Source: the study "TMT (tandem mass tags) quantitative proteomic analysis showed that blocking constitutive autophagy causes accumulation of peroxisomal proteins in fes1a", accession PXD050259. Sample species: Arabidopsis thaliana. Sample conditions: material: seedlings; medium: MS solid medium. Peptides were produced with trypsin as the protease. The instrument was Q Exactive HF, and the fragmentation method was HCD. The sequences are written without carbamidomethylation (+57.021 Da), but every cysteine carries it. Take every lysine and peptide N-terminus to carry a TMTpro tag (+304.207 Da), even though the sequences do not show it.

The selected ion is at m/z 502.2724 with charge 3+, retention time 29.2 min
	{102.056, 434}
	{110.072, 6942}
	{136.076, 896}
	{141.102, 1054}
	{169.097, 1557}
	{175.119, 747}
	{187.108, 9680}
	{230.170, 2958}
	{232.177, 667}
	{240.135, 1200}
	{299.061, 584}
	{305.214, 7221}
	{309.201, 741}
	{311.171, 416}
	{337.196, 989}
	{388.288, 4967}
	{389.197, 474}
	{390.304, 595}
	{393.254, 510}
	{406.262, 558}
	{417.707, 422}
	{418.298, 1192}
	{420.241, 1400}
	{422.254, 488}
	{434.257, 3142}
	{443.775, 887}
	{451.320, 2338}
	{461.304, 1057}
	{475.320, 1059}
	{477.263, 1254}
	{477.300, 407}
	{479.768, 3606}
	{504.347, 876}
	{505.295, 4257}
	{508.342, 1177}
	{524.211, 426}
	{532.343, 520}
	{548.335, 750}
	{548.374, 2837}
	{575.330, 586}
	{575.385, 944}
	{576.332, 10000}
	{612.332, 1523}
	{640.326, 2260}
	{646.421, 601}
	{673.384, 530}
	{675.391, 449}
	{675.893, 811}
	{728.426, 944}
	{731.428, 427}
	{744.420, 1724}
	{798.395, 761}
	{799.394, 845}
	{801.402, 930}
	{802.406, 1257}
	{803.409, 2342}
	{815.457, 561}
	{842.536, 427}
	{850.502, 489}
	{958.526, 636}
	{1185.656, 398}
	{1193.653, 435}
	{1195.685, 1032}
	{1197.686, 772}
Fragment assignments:
ion	m/z
y1	451.32
y2	508.34
y4	728.43
b1	420.24
b2	477.26
b3	640.33
b4 2+	389.20
b5 2+	417.71
a3	612.33
immonium H	110.07
immonium Y	136.08
whole tag	305.21
Best hit: N[Deamidated]GYHGYGK - 95%
PTMs: deamidation on N1
Molecular formula: C56[13C]14H103N13[15N]4O19
Calculated monoisotopic mass: 1503.7967 Da
Precursor mass error: -0.9 ppm
Cleavages seen: 7 of 7
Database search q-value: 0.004
Neutral mass: 1503.795 Da
Order not fixed by the main ion series: none